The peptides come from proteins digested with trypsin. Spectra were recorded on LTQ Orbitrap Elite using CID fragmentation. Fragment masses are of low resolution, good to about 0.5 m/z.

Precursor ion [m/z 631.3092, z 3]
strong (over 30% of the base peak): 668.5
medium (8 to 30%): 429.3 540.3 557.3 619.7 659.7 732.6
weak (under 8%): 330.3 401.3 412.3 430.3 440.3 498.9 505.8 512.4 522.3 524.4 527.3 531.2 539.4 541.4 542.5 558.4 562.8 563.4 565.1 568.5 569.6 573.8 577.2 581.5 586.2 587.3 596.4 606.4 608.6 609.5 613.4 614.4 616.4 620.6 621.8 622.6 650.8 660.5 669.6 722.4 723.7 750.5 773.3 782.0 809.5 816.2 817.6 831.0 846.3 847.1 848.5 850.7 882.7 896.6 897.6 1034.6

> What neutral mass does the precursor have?
1890.906 Da, the result of (m/z minus 1.00728) times 3.

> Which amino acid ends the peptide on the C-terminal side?
The residue is lysine (K).

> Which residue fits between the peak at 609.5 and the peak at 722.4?
It works out to 112.9, which fits leucine or isoleucine (L/I) (residue mass 113.1).

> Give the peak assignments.
429.3: b4, 430.3: b4 isotope, 498.9: b10++, 522.3: y4, 539.4: b5-H2O, 540.3: b5-NH3, 541.4: b5-NH3 isotope, 542.5: b11++, 557.3: b5, 558.4: b5 isotope, 609.5: y5, 619.7: y12++, 659.7: y13-H2O++ or y13-NH3++, 668.5: y13++, 722.4: y6, 732.6: y14++, 809.5: y7, 816.2: b16++

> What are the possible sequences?
TNNVQPGGNNSSLSFLDK
Certainty: secure, 99%
Also possible: none

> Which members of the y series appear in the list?
y4, y5, y6, y7, y12, y13 and y14.

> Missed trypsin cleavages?
Missed cleavages: none.

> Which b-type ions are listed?
b4, b5, b10, b11 and b16.